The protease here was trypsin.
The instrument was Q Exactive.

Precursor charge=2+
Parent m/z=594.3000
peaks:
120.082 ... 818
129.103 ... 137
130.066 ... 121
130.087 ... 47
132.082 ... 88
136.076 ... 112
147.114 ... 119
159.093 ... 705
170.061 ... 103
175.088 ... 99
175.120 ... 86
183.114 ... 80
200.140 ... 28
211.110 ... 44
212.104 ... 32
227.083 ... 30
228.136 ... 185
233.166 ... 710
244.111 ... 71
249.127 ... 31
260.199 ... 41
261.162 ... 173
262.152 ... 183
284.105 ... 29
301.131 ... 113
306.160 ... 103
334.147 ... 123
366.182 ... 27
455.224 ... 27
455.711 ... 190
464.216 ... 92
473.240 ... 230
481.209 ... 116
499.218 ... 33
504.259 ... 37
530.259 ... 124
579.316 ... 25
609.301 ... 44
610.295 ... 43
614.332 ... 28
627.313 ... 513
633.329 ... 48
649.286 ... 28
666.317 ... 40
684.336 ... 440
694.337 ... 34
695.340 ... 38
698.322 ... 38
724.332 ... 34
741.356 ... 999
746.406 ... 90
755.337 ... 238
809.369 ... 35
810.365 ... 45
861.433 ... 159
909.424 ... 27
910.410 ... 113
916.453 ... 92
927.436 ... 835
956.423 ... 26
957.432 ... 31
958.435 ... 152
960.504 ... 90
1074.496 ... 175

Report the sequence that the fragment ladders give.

For precursor m/z 594.3000 and charge 2+: neutral mass 1186.585 Da.

Beginning at water plus a proton (19.018), read the y ions from the C-terminus:
y1 147.114: +128.096 = K
y 473.240: +326.126 = a gap consistent with Y + Y
y 530.259: +57.019 = G
y 627.313: +97.054 = P
y 684.336: +57.023 = G
y 741.356: +57.020 = G
y 927.436: +186.080 = W
y 1074.496: +147.060 = F
Gap from the last y ion to MH+: 113.10 = L/I

b series read N-terminus first; origin at a proton (1.007):
b2 261.162: +260.155 = possibly F + L/I
b4 504.259: +243.097 = possibly D + Q, or E + N, or G + W

These steps get as far as LFWGGPG[326.126 Da]K, leaving the gaps open. Leu and Ile weigh the same, so both are written L.

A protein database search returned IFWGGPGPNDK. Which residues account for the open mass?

PND weighs 326.123, for the gap of 326.126.
Its calculated mass is 1186.577 Da, and the precursor gives 1186.585.

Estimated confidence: 0.99
Fragment assignments:
mz,ion
120.08,immonium F
129.10,y1-H2O
130.09,y1-NH3
147.11,y1
159.09,immonium W
212.10,int. PN
233.17,a2
244.11,int. WG
261.16,b2
301.13,int. WGG
366.18,int. PGPN
455.22,y4-H2O
455.71,y9-NH3^2
464.22,y9^2
473.24,y4
481.21,int. PGPND
504.26,b4
530.26,y5
609.30,y6-H2O
610.30,y6-NH3
627.31,y6
666.32,y7-H2O
684.34,y7
724.33,y8-NH3
741.36,y8
909.42,b9-NH3
910.41,y9-NH3
927.44,y9
1074.50,y10